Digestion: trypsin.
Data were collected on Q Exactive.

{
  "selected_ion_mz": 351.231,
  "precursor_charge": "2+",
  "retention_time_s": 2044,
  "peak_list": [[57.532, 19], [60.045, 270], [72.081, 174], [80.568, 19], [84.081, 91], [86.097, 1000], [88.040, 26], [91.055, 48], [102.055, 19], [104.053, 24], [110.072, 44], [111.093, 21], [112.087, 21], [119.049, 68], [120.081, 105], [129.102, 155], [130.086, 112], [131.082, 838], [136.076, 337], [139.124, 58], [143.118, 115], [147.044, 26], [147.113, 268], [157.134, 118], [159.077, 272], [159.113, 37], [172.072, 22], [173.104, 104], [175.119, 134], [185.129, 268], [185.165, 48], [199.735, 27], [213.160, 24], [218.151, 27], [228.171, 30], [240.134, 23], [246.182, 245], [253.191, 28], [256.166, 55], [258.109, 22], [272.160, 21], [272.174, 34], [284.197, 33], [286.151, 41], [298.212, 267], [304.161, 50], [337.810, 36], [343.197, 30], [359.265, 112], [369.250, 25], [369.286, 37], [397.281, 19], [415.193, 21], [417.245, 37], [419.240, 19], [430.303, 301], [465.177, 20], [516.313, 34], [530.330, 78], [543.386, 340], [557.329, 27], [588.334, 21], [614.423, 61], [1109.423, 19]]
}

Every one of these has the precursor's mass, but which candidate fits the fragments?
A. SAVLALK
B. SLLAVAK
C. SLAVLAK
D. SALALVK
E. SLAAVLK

The answer is D, SALALVK. Ion types: b and y; matched: 4 for A, 3 for B, 5 for C, 9 for D and 6 for E.

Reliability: firm
Explained peaks: 60.045 = a1+; 72.081 = V immonium; 84.081 = K-NH3 immonium; 86.097 = L/I immonium; 129.102 = y1-H2O+; 130.086 = y1-NH3+; 131.082 = a2+; 147.113 = y1+; 157.134 = internal-AL-CO; 159.077 = b2+; 185.129 = internal-AL; 185.165 = internal-LV-CO; 213.160 = internal-LV; 228.171 = y2-H2O+; 246.182 = y2+; 256.166 = internal-ALA; 272.160 = b3+; 284.197 = internal-ALV; 298.212 = internal-LAL; 343.197 = b4+; 359.265 = y3+; 369.250 = internal-ALAL; 397.281 = internal-LALV; 430.303 = y4+; 543.386 = y5+; 614.423 = y6+